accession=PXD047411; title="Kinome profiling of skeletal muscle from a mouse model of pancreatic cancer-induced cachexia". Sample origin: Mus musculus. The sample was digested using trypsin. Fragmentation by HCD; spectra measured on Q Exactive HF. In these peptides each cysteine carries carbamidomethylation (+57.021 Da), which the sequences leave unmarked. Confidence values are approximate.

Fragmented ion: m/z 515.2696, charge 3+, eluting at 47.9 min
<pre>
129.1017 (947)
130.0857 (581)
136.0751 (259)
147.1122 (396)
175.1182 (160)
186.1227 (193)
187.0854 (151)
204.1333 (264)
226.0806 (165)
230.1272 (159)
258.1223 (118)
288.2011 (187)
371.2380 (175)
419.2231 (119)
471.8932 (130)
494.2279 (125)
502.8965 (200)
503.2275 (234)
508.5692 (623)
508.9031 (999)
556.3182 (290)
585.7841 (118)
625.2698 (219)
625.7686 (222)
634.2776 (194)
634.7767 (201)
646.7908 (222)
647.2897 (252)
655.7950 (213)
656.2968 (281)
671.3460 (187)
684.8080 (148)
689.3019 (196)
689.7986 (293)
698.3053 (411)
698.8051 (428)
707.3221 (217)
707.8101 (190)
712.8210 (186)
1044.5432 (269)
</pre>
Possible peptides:
1. AWNKPIYDGGAPVR - 0.90
Formula: C71H106N20O19
Matched intensity: 17%
Bonds covered: 6 of 13
From protein: Titin (Ttn, A2ASS6)
Residues: 26811-26824
Cleavage: one end was not made by the enzyme
Peak labels:
  556.3182 y6
  1044.5432 y10
  136.0751 imm. Y
  186.1227 y3^2
  671.3460 y7
  371.2380 y3
  175.1182 y1
  230.1272 a2
  258.1223 b2